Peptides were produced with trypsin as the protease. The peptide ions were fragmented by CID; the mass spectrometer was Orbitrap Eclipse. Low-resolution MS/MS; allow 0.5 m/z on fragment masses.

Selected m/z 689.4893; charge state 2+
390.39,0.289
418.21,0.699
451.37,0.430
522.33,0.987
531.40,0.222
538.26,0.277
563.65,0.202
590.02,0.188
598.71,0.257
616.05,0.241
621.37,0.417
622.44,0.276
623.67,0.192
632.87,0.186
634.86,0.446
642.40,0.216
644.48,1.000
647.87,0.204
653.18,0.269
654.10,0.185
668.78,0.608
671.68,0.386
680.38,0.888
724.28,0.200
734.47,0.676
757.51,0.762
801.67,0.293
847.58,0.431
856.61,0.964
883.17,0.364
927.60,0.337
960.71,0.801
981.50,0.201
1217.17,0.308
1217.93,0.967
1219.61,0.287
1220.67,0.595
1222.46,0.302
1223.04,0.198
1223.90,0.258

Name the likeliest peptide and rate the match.
(+304.21)-LLLLVAK(+304.21)
Confidence in the match: 99%
Not ruled out: none in contention

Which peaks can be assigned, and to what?
644.48 is b3; 522.33 is y2; 856.61 is b5; 680.38 is prec-H2O 2+; 960.71 is y6; 757.51 is b4; 418.21 is b1; 734.47 is y4; 847.58 is y5; 451.37 is y1; 621.37 is y3; 927.60 is b6; 390.39 is a1; 531.40 is b2

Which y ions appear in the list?
y1, y2, y3, y4, y5 and y6.

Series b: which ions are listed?
b1, b2, b3, b4, b5 and b6.

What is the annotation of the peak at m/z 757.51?
m/z: 757.51 | Ion: b4 | Description: the first 4 residues (LLLL), charge 1+